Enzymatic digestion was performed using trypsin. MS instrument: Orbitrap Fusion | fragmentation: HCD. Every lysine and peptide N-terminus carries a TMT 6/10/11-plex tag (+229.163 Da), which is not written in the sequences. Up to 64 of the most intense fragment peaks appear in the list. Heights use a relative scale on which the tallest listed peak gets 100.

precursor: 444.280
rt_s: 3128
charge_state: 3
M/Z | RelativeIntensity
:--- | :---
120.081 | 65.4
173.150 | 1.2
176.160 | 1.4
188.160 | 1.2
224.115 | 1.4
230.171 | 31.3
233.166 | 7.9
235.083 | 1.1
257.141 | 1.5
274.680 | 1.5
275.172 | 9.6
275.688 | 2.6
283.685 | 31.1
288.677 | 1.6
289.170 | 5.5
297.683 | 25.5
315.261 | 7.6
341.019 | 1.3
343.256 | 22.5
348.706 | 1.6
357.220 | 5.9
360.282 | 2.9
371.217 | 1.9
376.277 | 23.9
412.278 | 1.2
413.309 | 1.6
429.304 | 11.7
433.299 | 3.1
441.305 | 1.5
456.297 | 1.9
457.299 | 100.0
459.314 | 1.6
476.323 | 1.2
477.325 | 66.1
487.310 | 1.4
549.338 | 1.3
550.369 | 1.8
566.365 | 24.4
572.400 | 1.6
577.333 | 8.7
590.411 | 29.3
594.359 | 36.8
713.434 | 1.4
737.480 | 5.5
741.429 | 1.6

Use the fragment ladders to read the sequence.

In neutral form, the 3+ precursor at m/z 444.280 has a mass of 1329.818 Da.

The y series is read from the C-terminus and starts from water plus a proton (19.018):
y1 376.277: +357.259 = K(+229.16)
y2 477.325: +101.048 = T
y3 590.411: +113.086 = L/I
y4 737.480: +147.069 = F
The whole peptide (MH+) lies 593.35 above the last y ion, matching a gap, left open

Stepping through the b ions from the N-terminus, beginning from a proton (1.007):
b1 343.256: +342.249 = L/I with the terminal +229.16
b2 457.299: +114.043 = N
b3 594.359: +137.060 = H
b4 741.429: +147.070 = F
The whole peptide (MH+ - H2O) lies 571.39 above the last b ion, matching a gap, left open

LNHFITK is the matched peptide, and its calculated mass is 1329.817 Da. The steps do not tell L from I, so the letters chosen there are not shown by the ladders.

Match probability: 99%
Peak assignments:
* 120.08 = imm(F)
* 230.17 = cleaved tag
* 288.68 = b3-H2O^2
* 289.17 = b3-NH3^2
* 297.68 = b3^2
* 315.26 = a1
* 343.26 = b1
* 371.22 = b4^2
* 376.28 = y1
* 429.30 = a2
* 457.30 = b2
* 459.31 = y2-H2O
* 477.33 = y2
* 566.37 = a3
* 572.40 = y3-H2O
* 577.33 = b3-NH3
* 590.41 = y3
* 594.36 = b3
* 713.43 = a4
* 737.48 = y4
* 741.43 = b4